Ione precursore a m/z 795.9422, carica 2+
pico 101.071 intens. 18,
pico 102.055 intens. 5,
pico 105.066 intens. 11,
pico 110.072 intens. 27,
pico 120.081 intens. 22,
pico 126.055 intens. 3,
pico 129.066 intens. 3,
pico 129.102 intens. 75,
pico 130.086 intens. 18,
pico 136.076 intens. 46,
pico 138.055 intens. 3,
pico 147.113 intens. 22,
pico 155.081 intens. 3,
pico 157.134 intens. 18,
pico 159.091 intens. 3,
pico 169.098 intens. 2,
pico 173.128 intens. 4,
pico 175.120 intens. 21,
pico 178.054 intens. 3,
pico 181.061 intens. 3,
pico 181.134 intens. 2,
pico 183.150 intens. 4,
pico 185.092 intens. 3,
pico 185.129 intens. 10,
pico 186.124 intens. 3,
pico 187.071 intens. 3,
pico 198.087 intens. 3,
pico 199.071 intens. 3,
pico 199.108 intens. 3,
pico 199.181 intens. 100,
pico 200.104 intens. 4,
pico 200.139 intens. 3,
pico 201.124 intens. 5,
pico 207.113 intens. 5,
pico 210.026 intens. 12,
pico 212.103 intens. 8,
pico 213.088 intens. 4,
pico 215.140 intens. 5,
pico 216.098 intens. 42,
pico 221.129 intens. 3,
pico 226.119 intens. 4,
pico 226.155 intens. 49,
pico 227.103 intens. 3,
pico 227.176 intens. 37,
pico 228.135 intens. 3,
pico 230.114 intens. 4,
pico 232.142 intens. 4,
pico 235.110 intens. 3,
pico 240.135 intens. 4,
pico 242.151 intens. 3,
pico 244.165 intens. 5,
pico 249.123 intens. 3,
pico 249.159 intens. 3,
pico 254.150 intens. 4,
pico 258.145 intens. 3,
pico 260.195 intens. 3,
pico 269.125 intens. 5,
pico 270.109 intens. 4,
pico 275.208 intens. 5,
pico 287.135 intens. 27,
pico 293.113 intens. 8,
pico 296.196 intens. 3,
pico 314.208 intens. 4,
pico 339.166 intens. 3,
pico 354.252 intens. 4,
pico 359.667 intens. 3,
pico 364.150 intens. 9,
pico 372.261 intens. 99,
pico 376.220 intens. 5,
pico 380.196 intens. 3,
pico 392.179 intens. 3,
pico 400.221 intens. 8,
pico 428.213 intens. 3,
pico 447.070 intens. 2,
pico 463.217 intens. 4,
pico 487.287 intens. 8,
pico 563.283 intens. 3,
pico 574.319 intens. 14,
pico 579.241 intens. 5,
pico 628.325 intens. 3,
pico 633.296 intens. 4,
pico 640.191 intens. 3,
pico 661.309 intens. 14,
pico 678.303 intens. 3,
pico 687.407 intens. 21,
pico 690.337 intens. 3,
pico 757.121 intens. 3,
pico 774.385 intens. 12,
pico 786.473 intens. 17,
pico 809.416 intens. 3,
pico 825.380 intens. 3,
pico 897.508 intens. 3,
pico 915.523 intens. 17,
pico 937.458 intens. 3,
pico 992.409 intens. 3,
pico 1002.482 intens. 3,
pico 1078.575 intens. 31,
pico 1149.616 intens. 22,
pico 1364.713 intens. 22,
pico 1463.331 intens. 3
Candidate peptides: {"LISQAYEVLSDPKK": "99%"}
Modified residues: none
Elemental formula: C72H119N17O23
Error: +2.1 ppm
Intensity explained: 71%
Backbone bonds with an ion: 12 of 13
Taxon: Homo sapiens
Fragment annotation:
199.181	a2
372.261	y3
129.102	y1-H2O
226.155	PK internal
136.076	imm Y
216.098	SQ internal
227.176	b2
1078.575	y9
287.135	SQA internal
1364.713	y12
147.113	y1
1149.616	y10
687.407	y6
130.086	y1-NH3
101.071	imm Q
915.523	y8
786.473	y7
574.319	y5
364.150	AYE internal
400.221	ISQA internal
293.113	YE internal
487.287	y4
201.124	IS internal
207.113	AY-CO internal
269.125	SQA-H2O internal
275.208	y2
102.055	imm E
173.128	IS-CO internal
354.252	y3-H2O
463.217	AYEV internal
200.104	QA internal
213.088	DP internal
314.208	b3
235.110	AY internal
185.092	DP-CO internal
428.213	SDPK internal
897.508	y8-H2O
198.087	SQ-H2O internal
296.196	b3-H2O
392.179	YEV internal

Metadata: The sample was prepared from Homo sapiens. Experimental condition: material: ejaculated spermatozoa. The protease here was trypsin. Fragmentation = HCD.